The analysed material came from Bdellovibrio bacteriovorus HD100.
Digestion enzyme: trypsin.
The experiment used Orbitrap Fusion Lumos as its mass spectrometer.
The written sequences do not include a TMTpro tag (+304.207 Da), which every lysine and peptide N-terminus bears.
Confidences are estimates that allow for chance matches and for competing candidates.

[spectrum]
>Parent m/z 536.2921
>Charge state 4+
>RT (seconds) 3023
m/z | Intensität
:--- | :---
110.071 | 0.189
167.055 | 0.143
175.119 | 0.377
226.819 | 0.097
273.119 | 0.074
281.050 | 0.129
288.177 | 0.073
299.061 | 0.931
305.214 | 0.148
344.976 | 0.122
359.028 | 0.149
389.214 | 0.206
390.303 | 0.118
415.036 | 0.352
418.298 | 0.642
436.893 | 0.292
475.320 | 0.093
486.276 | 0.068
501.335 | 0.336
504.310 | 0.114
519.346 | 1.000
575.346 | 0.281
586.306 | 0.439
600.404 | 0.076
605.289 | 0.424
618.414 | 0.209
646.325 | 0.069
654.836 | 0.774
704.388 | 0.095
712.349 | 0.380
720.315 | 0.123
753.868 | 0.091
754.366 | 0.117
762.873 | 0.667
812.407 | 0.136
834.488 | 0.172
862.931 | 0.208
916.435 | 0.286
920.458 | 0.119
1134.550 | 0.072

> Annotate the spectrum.
519.35 is b2 | 654.84 is y11^2 | 762.87 is y13^2 | 418.30 is b1 | 586.31 is y10^2 | 605.29 is y5 | 712.35 is y12^2 | 175.12 is y1 | 501.34 is b2-18 | 436.89 is y11^3 | 916.44 is y8 | 618.41 is b3 | 862.93 is y15^2 | 389.21 is y3 | 110.07 is imm(H) | 834.49 is b5 | 305.21 is intact tag | 812.41 is y14^2 | 720.32 is y6 | 390.30 is a1 | 754.37 is y13-17^2 | 753.87 is y13-18^2 | 600.40 is b3-18 | 273.12 is y2-17 | 646.33 is y11-17^2 | 486.28 is b6^2

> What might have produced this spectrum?
LTVTDHVRPVDSEVDR
Chance of being right: 0.99